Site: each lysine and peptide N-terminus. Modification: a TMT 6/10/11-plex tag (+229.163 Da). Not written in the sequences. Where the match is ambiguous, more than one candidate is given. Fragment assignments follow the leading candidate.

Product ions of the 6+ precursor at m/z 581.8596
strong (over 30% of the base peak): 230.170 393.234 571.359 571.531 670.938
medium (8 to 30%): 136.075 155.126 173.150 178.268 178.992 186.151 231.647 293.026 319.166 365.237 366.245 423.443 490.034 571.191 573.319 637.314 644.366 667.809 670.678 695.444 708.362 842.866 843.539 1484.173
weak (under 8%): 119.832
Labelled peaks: b1 at 393.234, b3 at 637.314, b4 at 708.362, b3-CH4SO at 573.319, a1 at 365.237, prec-CH4SO^6 at 571.191, internal HKVT at 695.444, Y immonium at 136.075, whole tag at 230.170, prec-CH4SO^6 iso1 at 571.359, prec-CH4SO^6 iso2 at 571.531
Interpretation: YPM(+15.99)AVGLNKGHKVTKNVSKPR (prob. 60%); another sequence or form (prob. 40%)
Neutral mass: 3485.114 Da

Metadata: The study covers Homo sapiens and Rattus norvegicus. The peptides come from proteins digested with Arg-C. Instrument and fragmentation method: Orbitrap Fusion Lumos, HCD.